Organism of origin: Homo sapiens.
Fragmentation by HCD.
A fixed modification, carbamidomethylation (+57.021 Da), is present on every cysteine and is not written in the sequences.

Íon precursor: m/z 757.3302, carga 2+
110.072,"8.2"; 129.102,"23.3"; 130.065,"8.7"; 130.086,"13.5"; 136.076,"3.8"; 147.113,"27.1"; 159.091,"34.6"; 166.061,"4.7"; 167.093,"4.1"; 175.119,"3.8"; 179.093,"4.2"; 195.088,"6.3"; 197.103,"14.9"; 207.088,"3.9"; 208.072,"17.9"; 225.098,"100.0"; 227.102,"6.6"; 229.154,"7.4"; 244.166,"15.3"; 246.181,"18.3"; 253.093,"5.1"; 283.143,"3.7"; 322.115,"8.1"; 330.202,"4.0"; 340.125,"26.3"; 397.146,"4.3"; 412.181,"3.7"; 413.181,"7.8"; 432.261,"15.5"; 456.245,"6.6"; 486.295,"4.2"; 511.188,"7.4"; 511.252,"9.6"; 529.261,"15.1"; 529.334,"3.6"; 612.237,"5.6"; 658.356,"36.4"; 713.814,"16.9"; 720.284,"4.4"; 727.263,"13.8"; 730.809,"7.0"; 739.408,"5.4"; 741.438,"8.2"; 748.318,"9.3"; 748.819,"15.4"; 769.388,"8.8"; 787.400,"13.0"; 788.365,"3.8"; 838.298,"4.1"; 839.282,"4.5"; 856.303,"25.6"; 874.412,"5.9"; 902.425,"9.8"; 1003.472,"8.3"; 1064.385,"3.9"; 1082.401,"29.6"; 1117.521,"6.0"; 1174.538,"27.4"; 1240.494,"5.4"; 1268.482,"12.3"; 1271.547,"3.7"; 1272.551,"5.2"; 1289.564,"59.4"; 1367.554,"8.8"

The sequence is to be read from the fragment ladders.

Precursor m/z 757.3302 at 2+ works out to 1512.646 Da neutral mass.

y ladder, starting at 19.018 for water plus a proton, read from the C-terminus:
y1 147.113: +128.095 = K
y2 246.181: +99.068 = V
y3 432.261: +186.080 = W
y5 658.356: +226.095 = a gap, perhaps E + P
y6 787.400: +129.044 = E
y7 902.425: +115.025 = D
y8 1003.472: +101.047 = T
y9 1117.521: +114.049 = N
y10 1174.538: +57.017 = G
y11 1289.564: +115.026 = D
End of the y ladder to MH+: 224.09 = a gap, perhaps H + S

b series, N-terminal residue first, counted from a proton (1.007):
b2 225.098: +224.091 = a gap, perhaps H + S
b3 340.125: +115.027 = D
b4 397.146: +57.021 = G
b5 511.188: +114.042 = N
b6 612.237: +101.049 = T
b7 727.263: +115.026 = D
b8 856.303: +129.040 = E
b10 1082.401: +226.098 = a gap, perhaps E + P
b11 1268.482: +186.081 = W
b12 1367.554: +99.072 = V
Remaining mass between the last b ion and MH+ - H2O: 128.09 = K

Putting the steps together: <224.091>DGNTDE<226.098>WVK. This is not a full sequence.

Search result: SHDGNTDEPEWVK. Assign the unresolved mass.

The gap of 224.091 is SH, calculated 224.091.
The gap of 226.098 is PE, calculated 226.095.
Peptide mass: 1512.648 Da (calculated).

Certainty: 0.99
Identified fragments:
- b2, 225.098
- y11, 1289.564
- y5, 658.356
- immonium W, 159.091
- b10, 1082.401
- y10, 1174.538
- y1, 147.113
- b3, 340.125
- b8, 856.303
- y1-H2O, 129.102
- y2, 246.181
- y12^2, 713.814
- y3, 432.261
- parent-NH3^2, 748.819
- a2, 197.103
- b7, 727.263
- y1-NH3, 130.086
- y6, 787.400
- b11, 1268.482
- y7, 902.425
- b12, 1367.554
- y6-H2O, 769.388
- y8, 1003.472
- immonium H, 110.072
- b3-H2O, 322.115
- internal PEW, 413.181
- y2-NH3, 229.154
- b5, 511.188
- internal EP, 227.102
- y9, 1117.521
- b6, 612.237
- a11, 1240.494
- y11-H2O iso1, 1272.551
- internal HD, 253.093
- b8-NH3, 839.282
- b4, 397.146
- b8-H2O, 838.298
- b2-H2O, 207.088
- b10-H2O, 1064.385
- y11-H2O, 1271.547